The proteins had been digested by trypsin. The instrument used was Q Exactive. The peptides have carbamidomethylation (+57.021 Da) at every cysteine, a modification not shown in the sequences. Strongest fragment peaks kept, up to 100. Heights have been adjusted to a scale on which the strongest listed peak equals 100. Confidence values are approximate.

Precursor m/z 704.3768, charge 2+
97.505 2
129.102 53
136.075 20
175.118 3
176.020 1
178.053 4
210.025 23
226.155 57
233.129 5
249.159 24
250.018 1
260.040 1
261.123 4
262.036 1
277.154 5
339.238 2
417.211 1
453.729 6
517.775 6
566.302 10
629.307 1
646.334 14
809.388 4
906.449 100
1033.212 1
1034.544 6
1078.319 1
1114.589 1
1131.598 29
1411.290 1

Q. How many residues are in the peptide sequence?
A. Peptide length = 11 residues.

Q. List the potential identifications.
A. YLPKPYPCTIR [very high, 99%]

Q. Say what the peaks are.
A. 175.118: y1+, 646.334: y5+, 906.449: y7+, 453.729: y7++, 1034.544: y8+, 517.775: y8++, 1131.598: y9+, 566.302: y9++, 277.154: b2+, 629.307: y5-NH3+, 249.159: a2+, 226.155: internal PK, 233.129: internal PY-CO, 261.123: internal PY, 339.238: internal LPK, 136.075: imm Y